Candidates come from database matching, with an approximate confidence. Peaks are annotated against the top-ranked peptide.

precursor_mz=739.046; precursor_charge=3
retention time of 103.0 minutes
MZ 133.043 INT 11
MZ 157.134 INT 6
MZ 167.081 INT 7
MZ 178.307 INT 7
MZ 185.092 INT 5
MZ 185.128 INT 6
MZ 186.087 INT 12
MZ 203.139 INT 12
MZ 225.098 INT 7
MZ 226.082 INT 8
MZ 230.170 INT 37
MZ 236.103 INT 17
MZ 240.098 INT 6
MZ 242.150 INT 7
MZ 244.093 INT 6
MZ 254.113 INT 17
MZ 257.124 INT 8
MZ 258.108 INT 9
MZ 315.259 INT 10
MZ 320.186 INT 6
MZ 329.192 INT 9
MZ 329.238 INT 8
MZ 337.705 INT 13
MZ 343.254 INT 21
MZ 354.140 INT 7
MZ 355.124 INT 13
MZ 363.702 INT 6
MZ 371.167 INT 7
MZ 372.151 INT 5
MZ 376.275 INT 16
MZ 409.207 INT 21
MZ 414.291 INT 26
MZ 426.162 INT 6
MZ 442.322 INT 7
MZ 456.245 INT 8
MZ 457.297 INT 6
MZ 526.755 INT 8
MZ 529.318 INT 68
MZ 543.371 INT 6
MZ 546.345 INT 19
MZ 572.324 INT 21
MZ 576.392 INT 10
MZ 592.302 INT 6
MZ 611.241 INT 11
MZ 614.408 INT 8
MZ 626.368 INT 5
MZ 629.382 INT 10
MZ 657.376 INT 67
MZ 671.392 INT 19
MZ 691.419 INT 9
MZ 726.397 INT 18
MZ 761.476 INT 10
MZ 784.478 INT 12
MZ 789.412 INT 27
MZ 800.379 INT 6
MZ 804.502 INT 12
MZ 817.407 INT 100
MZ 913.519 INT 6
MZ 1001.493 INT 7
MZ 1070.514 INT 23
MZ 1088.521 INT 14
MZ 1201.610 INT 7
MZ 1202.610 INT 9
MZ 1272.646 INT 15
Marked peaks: 203.139: y2 +LA, 343.254: b1 +(+229.16)-I, 414.291: b2 +A, 529.318: b3 +D, 657.376: b4 +Q, 817.407: b5 +C(+57.02), 1001.493: b7 +PS, 1088.521: b8 +S, 1201.610: b9 +L, 1272.646: b10 +A, 185.128: y2-H2O, 800.379: b5-NH3, 1070.514: b8-H2O, 315.259: a1, 629.382: a4, 789.412: a5, 167.081: int PS-H2O, 185.092: int PS, 186.087: int NA, 240.098: int QE-H2O, 242.150: int IQ, 244.093: int DQ, 257.124: int ANA, 258.108: int QE, 354.140: int QEN-H2O, 371.167: int NANA, 372.151: int QEN, 456.245: int PSSLA, 133.043: Imm-C(cam), 230.170: cleaved tag, 1202.610: b9 isotope
Sequence: (+229.16)-IADQC(+57.02)PSSLAIQENANALA
Reliability: very high, 99%
Alternative assignments: none
PTMs: a TMT 6/10/11-plex tag on the N-terminus and carbamidomethylation on C5
Elemental formula: C90[13C]4H156N25[15N]O33S
Calculated monoisotopic mass: 2214.1153 Da
Explained intensity: 61%
Cleavages seen: 10 of 18
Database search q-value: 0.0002
Precursor neutral mass: 2214.116 Da
Peptide ends: one end was not made by the enzyme

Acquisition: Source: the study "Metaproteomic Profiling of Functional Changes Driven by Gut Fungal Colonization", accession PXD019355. The sample analysed here came from Mus musculus. Conditions of this sample: material: jejunal tissue. Enzyme: trypsin. The instrument in this experiment was Orbitrap Fusion Lumos; ions were fragmented by HCD.